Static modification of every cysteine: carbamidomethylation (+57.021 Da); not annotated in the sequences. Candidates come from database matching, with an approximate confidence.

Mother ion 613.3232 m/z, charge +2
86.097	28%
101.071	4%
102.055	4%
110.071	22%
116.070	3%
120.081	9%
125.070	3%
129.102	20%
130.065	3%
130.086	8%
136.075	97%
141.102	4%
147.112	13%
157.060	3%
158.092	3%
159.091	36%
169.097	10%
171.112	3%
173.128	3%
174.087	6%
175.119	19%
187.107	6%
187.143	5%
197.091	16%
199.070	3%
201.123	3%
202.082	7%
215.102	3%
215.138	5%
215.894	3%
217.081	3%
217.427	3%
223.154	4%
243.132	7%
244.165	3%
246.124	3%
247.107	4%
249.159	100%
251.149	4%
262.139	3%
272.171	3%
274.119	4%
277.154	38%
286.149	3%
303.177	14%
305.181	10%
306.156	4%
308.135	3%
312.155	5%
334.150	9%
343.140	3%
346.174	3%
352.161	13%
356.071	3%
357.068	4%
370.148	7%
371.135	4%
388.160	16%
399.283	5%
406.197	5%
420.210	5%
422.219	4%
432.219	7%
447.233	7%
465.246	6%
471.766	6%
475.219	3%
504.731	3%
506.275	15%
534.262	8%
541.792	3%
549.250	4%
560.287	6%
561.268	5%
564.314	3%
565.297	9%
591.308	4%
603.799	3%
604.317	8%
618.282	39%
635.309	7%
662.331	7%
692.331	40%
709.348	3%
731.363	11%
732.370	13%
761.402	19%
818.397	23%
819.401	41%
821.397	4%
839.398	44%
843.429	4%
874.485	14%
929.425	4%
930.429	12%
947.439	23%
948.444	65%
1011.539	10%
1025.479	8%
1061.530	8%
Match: [Acetyl]-TAHIVLEDGTK
Confidence: fair
Other contenders: none
Measured neutral mass: 1224.632 Da
Fragment matches:
y_1 147.112
y_3 305.181
y_4 420.210
y_5 549.250
y_6 662.331
y_7 761.402
y_8 874.485
y_9 1011.539
y_9++ 506.275
y_10++ 541.792
b_2 215.102
b_3 352.161
b_4 465.246
b_5 564.314
y_1-H2O 129.102
y_1-NH3 130.086
b_2-H2O 197.091
b_3-H2O 334.150
b_4-H2O 447.233
b_10-H2O 1061.530
a_1 116.070
a_2 187.107
p-H2O++ 604.317
imm L/I 86.097
imm E 102.055
imm H 110.071

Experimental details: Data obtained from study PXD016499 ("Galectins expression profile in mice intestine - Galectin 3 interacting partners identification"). The sample comes from Mus musculus. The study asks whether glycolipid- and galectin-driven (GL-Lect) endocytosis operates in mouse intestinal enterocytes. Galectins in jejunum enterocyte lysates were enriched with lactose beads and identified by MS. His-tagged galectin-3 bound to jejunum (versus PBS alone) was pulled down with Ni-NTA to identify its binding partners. Sample conditions: strain: C57BL/6; material: jejunum enterocytes. Cleaved with trypsin. Fragmentation: HCD.